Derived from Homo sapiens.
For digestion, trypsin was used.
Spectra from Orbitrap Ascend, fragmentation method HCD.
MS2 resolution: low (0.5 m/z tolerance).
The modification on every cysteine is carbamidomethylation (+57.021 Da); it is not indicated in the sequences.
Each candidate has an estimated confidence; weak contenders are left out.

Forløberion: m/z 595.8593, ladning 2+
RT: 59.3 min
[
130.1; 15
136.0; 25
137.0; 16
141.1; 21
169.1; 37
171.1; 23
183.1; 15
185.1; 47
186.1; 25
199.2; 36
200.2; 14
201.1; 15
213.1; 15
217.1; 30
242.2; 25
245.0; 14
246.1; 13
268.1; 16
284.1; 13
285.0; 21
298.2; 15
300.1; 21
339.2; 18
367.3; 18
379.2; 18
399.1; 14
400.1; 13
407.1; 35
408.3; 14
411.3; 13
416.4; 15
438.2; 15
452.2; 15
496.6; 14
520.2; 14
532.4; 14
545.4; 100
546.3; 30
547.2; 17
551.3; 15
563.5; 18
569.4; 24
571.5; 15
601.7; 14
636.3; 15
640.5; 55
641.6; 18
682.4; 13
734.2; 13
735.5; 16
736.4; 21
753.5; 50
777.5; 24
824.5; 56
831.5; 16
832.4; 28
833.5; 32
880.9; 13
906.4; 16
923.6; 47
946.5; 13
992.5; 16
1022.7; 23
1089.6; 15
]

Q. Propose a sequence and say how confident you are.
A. APVVAIAVLDGR[Label:13C(6)15N(4)] (99%)

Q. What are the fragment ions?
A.
141.1	a2
169.1	b2
185.1	y1
242.2	y2
268.1	b3
339.2	y3-H2O or a4
367.3	b4
438.2	b5
551.3	b6
569.4	y5
640.5	y6
641.6	y6 isotope
736.4	y7-NH3
753.5	y7
824.5	y8
923.6	y9
1022.7	y10

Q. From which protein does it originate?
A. Lethal(2) giant larvae protein homolog 1 (LLGL1, Q15334), residues 788 to 799.

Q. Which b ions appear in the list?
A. b2, b3, b4, b5 and b6.